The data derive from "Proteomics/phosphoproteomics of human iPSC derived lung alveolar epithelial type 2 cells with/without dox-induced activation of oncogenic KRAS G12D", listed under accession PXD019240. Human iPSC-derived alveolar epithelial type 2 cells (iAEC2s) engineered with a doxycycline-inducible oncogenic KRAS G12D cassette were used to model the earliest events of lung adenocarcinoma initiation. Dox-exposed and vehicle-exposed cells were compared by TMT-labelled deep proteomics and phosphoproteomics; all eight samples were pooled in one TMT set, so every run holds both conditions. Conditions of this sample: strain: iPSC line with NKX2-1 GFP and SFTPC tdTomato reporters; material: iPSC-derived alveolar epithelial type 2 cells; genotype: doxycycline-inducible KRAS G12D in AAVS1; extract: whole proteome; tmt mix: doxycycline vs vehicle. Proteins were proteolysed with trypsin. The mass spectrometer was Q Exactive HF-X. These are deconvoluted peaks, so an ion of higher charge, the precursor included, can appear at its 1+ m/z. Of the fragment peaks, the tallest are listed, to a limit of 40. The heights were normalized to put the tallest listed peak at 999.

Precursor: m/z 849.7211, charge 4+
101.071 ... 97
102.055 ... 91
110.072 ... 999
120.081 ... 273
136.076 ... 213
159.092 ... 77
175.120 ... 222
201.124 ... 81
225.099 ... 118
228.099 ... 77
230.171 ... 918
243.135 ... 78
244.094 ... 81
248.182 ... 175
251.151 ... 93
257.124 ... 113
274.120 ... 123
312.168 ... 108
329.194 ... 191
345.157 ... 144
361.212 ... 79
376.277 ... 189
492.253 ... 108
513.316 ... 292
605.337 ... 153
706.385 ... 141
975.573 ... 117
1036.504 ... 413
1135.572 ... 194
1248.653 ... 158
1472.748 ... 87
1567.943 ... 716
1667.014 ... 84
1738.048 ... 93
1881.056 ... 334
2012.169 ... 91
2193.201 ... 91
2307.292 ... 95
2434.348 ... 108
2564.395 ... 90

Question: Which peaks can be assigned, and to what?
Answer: y1 175.120; y3 329.194; y5 513.316; y13 1567.943; y14 1667.014; y15 1738.048; b1 361.212; b2 492.253; b3 605.337; b4 706.385; b7 1036.504; b8 1135.572; b9 1248.653; b11 1472.748; y3-NH3 312.168; int. HS 225.099; int. QD 244.094; int. LH 251.151; int. SW 274.120; int. SWA 345.157; Q immonium 101.071; H immonium 110.072; W immonium 159.092; whole tag 230.171

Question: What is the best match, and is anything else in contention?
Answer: (+229.16)-MMITSQDVLHSWAVPTLGLK(+229.16)TDAIPGR 0.99